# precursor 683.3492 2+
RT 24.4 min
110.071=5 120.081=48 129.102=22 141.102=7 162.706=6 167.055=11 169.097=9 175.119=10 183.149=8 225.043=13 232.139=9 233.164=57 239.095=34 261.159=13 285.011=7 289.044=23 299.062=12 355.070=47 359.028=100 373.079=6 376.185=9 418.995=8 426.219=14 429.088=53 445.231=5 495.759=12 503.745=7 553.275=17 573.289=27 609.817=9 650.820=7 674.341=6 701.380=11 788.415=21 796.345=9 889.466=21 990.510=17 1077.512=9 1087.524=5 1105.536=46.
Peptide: FIDTTSKFGHGR (99%)
Mods: none | Molecular formula: C61H92N18O18 | Theoretical neutral mass: 1364.6837 Da | Precursor mass error: +0.1 ppm | Residues the ladder does not order: G9-H10
What each peak is:
110.071=5(imm H) 120.081=48(imm F) 129.102=22(n/a) 141.102=7(n/a) 162.706=6(n/a) 167.055=11(n/a) 169.097=9(n/a) 175.119=10(y1) 183.149=8(n/a) 225.043=13(n/a) 232.139=9(y2) 233.164=57(a2) 239.095=34(n/a) 261.159=13(b2) 285.011=7(n/a) 289.044=23(n/a) 299.062=12(n/a) 355.070=47(n/a) 359.028=100(n/a) 373.079=6(n/a) 376.185=9(b3) 418.995=8(n/a) 426.219=14(y4) 429.088=53(n/a) 445.231=5(y8^2) 495.759=12(y9^2) 503.745=7(n/a) 553.275=17(y10^2) 573.289=27(y5) 609.817=9(y11^2) 650.820=7(n/a) 674.341=6(prec-H2O^2) 701.380=11(y6) 788.415=21(y7) 796.345=9(n/a) 889.466=21(y8) 990.510=17(y9) 1077.512=9(n/a) 1087.524=5(y10-H2O) 1105.536=46(y10).

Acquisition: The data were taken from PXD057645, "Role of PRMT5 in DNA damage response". Taxon: Homo sapiens. Recorded for this sample: treatment: untreated. Digestion protease: trypsin. Fragmentation: HCD; instrument: Orbitrap Exploris 240.